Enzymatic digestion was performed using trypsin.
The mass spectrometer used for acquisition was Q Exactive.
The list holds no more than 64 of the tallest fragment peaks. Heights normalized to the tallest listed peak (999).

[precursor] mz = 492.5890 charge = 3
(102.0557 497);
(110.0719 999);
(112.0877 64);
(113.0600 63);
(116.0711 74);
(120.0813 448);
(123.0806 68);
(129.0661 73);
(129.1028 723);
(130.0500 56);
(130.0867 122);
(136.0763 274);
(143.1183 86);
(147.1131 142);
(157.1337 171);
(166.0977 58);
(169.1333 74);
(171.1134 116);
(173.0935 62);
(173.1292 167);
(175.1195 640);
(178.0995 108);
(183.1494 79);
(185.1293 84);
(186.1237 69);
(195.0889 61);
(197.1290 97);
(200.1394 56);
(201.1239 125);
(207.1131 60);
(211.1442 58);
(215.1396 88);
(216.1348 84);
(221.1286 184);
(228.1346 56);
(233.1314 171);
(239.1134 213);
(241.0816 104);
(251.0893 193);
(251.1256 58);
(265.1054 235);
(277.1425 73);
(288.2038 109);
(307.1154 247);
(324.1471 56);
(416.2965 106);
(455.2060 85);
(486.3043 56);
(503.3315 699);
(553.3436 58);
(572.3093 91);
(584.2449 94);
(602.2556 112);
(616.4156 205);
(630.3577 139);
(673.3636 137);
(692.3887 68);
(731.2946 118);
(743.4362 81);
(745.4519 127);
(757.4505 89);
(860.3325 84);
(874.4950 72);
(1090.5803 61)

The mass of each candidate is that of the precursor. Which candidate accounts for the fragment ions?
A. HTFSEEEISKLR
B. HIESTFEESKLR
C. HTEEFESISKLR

Best fit: A
Matches (b and y ions) = 12 for A, 4 for B and 7 for C.

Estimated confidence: very high, 99%
Ions assigned: 102.0557 immonium E, 110.0719 immonium H, 112.0877 immonium R-NH3, 120.0813 immonium F, 173.1292 internal IS-CO, 175.1195 y1, 200.1394 y3-NH3²⁺, 201.1239 internal IS, 216.1348 internal SK, 239.1134 b2, 288.2038 y2, 416.2965 y3, 455.2060 b4-H2O, 486.3043 y4-NH3, 503.3315 y4, 584.2449 b5-H2O, 602.2556 b5, 616.4156 y5, 731.2946 b6, 745.4519 y6, 860.3325 b7, 874.4950 y7, 1090.5803 y9